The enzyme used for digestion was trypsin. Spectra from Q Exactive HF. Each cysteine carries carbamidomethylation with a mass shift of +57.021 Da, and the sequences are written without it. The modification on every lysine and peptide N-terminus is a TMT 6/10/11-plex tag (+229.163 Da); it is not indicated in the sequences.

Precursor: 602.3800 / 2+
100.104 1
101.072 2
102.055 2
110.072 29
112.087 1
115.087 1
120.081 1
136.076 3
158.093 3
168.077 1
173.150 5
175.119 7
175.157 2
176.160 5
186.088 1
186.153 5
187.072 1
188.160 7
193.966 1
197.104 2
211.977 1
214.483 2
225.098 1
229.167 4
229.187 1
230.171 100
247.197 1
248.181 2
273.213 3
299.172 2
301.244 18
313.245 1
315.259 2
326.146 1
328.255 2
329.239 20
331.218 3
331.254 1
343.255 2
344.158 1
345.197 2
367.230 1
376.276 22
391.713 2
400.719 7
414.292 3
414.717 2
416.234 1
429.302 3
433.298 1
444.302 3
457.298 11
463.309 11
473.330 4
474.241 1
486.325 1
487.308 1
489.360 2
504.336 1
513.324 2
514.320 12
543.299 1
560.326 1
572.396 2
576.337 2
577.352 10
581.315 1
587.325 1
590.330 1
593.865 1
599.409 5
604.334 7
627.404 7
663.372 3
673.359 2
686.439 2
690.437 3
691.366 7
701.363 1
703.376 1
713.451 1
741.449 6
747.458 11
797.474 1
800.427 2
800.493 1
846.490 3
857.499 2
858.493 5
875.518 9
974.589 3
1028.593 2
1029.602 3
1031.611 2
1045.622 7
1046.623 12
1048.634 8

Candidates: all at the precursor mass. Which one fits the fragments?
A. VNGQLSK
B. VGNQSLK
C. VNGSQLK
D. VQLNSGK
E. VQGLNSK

The peptide is VQGLNSK (E).

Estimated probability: 99%
Interpreted peaks:
376.28,y1
463.31,y2
577.35,y3
690.44,y4
747.46,y5
875.52,y6
329.24,b1
457.30,b2
514.32,b3
627.40,b4
741.45,b5
560.33,y3-NH3
857.50,y6-H2O
858.49,y6-NH3
301.24,a1
429.30,a2
486.33,a3
599.41,a4
713.45,a5
593.87,parent-NH3(2+)
299.17,QGL internal
101.07,Q immonium
230.17,intact tag